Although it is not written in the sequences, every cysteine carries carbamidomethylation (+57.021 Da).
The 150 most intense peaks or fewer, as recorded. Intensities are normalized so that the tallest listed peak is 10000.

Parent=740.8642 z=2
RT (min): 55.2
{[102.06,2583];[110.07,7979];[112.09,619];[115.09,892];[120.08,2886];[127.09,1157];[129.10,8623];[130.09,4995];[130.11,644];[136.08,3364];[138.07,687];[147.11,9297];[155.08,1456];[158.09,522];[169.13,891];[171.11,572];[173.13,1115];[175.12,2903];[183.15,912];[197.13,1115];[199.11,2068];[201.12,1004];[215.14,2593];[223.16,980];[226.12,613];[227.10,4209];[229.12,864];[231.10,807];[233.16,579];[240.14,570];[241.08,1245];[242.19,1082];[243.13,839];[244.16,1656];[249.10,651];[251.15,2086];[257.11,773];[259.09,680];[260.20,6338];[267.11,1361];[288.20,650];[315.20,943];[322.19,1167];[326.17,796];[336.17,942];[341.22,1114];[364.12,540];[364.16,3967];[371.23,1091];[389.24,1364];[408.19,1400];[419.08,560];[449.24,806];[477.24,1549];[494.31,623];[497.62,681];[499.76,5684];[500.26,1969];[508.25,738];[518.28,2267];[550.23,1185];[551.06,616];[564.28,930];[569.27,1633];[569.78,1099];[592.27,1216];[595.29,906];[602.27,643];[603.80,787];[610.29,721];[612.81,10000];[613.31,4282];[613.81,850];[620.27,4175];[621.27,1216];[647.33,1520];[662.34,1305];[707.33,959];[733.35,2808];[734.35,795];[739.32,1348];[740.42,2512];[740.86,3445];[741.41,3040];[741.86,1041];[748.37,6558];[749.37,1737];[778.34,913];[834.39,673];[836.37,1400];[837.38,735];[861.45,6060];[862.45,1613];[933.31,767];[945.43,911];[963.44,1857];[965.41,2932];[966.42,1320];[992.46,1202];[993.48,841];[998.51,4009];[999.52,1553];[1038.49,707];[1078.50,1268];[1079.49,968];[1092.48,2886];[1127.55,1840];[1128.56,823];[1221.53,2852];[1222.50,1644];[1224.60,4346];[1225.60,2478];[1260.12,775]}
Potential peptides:
- (+27.99)-EVPEHITEEELK (0.90)
Modified residues: formylation on the N-terminus; Precursor mass error: +3.1 ppm; Share of listed intensity explained: 70%; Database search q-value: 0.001; Measured neutral mass: 1479.714 Da
Matched peaks: 612.81 [y10++]; 147.11 [y1]; 129.10 [y1-H2O]; 110.07 [H immonium]; 748.37 [y6]; 260.20 [y2]; 861.45 [y7]; 499.76 [y8++]; 130.09 [y1-NH3]; 1224.60 [y10]; 613.31 [y10++ iso1]; 227.10 [int. PE]; 620.27 [b5]; 998.51 [y8]; 364.16 [int. PEH]; 740.86 [prec++]; 1092.48 [b9]; 1221.53 [b10]; 733.35 [b6]; 215.14 [int. IT]; 102.06 [E immonium]; 1225.60 [y10 iso1]; 518.28 [y4]; 251.15 [int. HI]; 199.11 [int. PE-CO]; 500.26 [y8++ iso1]; 963.44 [b8]; 1127.55 [y9]; 749.37 [y6 iso1]; 999.52 [y8 iso1]; 477.24 [int. PEHI]; 647.33 [y5]; 389.24 [y3]; 267.11 [int. EH]; 662.34 [y11++]; 241.08 [int. EE-H2O]; 592.27 [a5]; 197.13 [int. VP]; 371.23 [y3-H2O]; 242.19 [y2-H2O]; 223.16 [int. HI-CO]; 707.33 [int. PEHITE]; 564.28 [y9++]; 945.43 [b8-H2O]; 169.13 [int. VP-CO]; 229.12 [a2]; 613.81 [y10++ iso2]; 243.13 [int. EL]; 1128.56 [y9 iso1]; 231.10 [int. TE]; 326.17 [a3]; 734.35 [b6 iso1]; 603.80 [y10-H2O++]; 257.11 [b2]; 259.09 [int. EE]; 834.39 [b7]; 249.10 [int. EH-H2O]; 130.11 [y1-H2O iso1]

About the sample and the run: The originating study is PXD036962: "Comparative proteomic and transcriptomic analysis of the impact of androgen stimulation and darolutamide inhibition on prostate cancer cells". Sampled organism(s): Homo sapiens. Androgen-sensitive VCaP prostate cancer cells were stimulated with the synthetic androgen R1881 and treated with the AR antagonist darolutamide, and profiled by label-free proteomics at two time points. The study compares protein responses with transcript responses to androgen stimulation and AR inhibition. VCaP cells lysed in 5% SDS, trypsin digestion (S-trap), high-pH reverse phase fractionation into 6 fractions, 2 h nanoLC-MS/MS on Q Exactive Plus, label-free quantification with MaxQuant. Experimental condition: strain: VCaP; material: prostate cancer cell line. The digesting enzyme was trypsin. These are HCD spectra acquired on Q Exactive Plus.